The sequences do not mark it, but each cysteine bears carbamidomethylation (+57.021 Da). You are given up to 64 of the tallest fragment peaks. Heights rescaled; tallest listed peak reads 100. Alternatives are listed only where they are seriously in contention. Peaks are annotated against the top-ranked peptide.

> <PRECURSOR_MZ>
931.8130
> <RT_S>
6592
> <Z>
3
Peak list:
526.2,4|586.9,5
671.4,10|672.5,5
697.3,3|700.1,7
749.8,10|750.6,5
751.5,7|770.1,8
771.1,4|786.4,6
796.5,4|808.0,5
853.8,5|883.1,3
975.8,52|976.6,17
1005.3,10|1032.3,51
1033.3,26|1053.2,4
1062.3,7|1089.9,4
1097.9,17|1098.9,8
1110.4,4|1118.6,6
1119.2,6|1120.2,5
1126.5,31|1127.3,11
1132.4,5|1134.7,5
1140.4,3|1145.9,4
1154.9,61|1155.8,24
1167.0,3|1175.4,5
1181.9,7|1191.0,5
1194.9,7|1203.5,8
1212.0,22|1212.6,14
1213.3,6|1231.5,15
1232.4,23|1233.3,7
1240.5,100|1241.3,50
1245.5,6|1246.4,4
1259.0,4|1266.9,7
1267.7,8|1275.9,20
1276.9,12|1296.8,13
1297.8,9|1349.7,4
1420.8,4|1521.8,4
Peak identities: y7 671.4, y8 +D 786.4, y11 2+ +RDD 586.9, y13 2+ +LI 700.1, y14 2+ +V 749.8, y18 2+ 975.8, y19 2+ +L 1032.3, y20 2+ +M 1097.9, y21 2+ +G 1126.5, y22 2+ +G 1154.9, y23 2+ +N 1212.0, y25 2+ +LG 1296.8, b20 2+ 1062.3, b25 2+ 1275.9, b6-NH3 526.2, y24 2+ or b24 2+ 1240.5, y7 isotope 672.5
Likeliest peptide: NSLGNGGMLSVHEVLIRDDDSAVVAPK
Reliability: very high
Calculated monoisotopic mass: 2792.4127 Da
Mass error: +1.6 ppm
Matched intensity: 52%
Source protein: UVB-resistance protein (B9G79_06835, A0A1Z3N779)
Taxon: Bdellovibrio bacteriovorus
Precursor neutral mass: 2792.417 Da
Order not fixed by the main ion series: N1-S2, L3-G4, S10-E13, R17-D19, S21-A25, P26-K27

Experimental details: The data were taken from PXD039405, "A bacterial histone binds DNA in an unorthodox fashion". Experimental condition: organism: Bdellovibrio bacteriovorus; material: cells; extract: sucrose gradient top fraction (soluble cytosolic proteins); method: LTQ Orbitrap Velos, CID, 120 min stepped gradient. Proteins were proteolysed with trypsin. How were the ions fragmented? By CID. MS2 resolution: low (0.5 m/z tolerance).